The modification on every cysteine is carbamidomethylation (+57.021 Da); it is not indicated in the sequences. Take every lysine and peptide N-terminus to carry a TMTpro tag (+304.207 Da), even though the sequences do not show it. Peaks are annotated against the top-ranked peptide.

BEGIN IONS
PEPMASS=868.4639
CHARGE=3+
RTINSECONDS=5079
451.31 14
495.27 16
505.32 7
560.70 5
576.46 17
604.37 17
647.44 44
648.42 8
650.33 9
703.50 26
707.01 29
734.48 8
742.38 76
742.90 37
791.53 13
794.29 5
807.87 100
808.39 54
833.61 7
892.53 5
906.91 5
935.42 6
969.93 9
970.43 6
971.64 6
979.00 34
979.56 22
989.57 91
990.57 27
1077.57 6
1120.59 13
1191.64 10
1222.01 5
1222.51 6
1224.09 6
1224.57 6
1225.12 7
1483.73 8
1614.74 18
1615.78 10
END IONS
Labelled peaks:
451.31,y1 +K
647.44,y3 +PV
734.48,y4 +S
791.53,y5 +G
892.53,y6 +T
989.57,y7 +P
495.27,y7 2+
1120.59,y8 +M
560.70,y8 2+
1191.64,y9 +A
576.46,b2 +RN[Deamidated]
650.33,b8 2+
707.01,b9 2+ +L
1483.73,b10 +A
742.38,b10 2+
1614.74,b11 +M
807.87,b11 2+
906.91,b13 2+ +PT
935.42,b14 2+ +G
979.00,b15 2+ +S
971.64,y7-H2O
969.93,b15-H2O 2+
648.42,y3 M+1
990.57,y7 M+1
1615.78,b11 M+1
Candidate sequences: {"RN[Deamidated]GDFEQFLAMPTGSPVK": "tentative", "RNGDFEQ[Deamidated]FLAMPTGSPVK": "speculative"}
Measured neutral mass: 2602.370 Da

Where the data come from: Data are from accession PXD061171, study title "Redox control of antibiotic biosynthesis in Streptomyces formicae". Taxon: Streptomyces formicae. Recorded for this sample: material: whole-cell biomass; medium: SFM agar; time: 5 days growth. Digestion was done with trypsin. Mass spectrometer Orbitrap Eclipse, fragmentation CID. MS2 resolution: low (0.5 m/z tolerance).